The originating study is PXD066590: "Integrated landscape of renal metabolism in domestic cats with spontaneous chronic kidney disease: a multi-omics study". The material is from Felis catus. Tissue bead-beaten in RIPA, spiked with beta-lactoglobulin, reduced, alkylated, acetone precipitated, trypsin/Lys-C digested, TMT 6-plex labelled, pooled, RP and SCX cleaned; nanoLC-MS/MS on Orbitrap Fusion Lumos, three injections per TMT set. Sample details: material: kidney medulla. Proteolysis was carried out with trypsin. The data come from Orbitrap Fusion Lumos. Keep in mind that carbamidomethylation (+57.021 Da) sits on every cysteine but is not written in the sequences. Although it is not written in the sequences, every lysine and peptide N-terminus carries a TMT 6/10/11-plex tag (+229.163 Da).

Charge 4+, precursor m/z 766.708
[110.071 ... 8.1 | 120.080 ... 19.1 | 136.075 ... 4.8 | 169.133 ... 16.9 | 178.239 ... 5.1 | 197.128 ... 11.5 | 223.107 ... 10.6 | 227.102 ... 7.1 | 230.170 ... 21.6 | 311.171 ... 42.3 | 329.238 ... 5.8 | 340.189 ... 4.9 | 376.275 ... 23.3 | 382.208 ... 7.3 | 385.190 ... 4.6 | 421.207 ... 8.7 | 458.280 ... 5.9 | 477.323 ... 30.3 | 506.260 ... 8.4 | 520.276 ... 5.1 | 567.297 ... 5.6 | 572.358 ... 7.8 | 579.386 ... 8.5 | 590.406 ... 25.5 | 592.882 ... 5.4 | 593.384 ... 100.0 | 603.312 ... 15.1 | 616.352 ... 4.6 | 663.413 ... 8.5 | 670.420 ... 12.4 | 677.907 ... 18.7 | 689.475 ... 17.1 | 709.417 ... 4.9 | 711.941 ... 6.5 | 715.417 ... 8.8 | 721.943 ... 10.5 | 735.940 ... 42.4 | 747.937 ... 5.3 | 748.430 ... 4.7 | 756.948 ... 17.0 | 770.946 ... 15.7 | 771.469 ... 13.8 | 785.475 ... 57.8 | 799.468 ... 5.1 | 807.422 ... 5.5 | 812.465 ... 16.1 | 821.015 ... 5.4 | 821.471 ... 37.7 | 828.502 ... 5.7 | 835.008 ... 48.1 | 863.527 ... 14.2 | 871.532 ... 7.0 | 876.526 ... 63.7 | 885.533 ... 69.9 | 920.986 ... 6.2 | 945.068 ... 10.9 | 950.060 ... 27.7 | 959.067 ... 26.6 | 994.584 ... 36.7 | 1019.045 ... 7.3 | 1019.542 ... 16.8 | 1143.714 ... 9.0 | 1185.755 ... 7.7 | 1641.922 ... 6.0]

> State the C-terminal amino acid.
That is lysine (K).

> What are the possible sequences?
#1 VKEISQPNWTPPPEVTLVLTK | 99%

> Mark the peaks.
  821.471 b10++
  477.323 y2
  590.406 y3
  376.275 y1
  230.170 tag ion
  677.907 b8++
  689.475 y4
  812.465 b10-H2O++
  770.946 b9++
  1143.714 b6
  421.207 internal PPPE
  663.413 y10++
  572.358 b6++
  711.941 y11++
  1641.922 b10
  329.238 b1
  520.276 internal PPPEV

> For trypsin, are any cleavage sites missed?
1; cleavage was missed after K2.

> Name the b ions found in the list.
b1, b6, b8, b9 and b10.